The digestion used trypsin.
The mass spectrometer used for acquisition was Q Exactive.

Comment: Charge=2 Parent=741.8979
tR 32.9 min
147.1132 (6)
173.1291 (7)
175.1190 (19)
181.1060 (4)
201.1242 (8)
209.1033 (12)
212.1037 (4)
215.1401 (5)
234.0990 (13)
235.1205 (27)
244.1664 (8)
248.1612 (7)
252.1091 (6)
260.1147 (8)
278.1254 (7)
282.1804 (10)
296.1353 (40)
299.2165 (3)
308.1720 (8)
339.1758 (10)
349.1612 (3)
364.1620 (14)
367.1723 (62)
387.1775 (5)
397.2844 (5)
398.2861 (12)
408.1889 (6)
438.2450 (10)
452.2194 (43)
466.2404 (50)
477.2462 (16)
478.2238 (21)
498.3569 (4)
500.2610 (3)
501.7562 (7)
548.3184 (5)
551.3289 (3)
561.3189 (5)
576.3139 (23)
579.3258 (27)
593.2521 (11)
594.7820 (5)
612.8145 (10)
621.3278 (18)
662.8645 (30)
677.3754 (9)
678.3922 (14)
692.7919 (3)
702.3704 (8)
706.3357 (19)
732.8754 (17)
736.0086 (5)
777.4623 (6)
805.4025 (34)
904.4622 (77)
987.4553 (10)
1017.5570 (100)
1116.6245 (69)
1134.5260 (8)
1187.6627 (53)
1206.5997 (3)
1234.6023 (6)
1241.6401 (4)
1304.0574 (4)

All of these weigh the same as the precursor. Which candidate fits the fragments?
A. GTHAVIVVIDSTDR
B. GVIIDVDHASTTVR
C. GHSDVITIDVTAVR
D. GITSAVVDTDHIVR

A, namely GTHAVIVVIDSTDR. Count the b and y ions that match: 15 for A, 1 for B, 1 for C and 1 for D.

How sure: 99%
Fragment assignments: 175.1190: y1, 478.2238: y4, 593.2521: y5, 706.3357: y6, 805.4025: y7, 1017.5570: y9, 1116.6245: y10, 1187.6627: y11, 662.8645: y12^2+, 296.1353: b3, 367.1723: b4, 466.2404: b5, 579.3258: b6, 678.3922: b7, 777.4623: b8, 278.1254: b3-H2O, 349.1612: b4-H2O, 561.3189: b6-H2O, 339.1758: a4, 438.2450: a5, 551.3289: a6, 209.1033: int. HA, 308.1720: int. HAV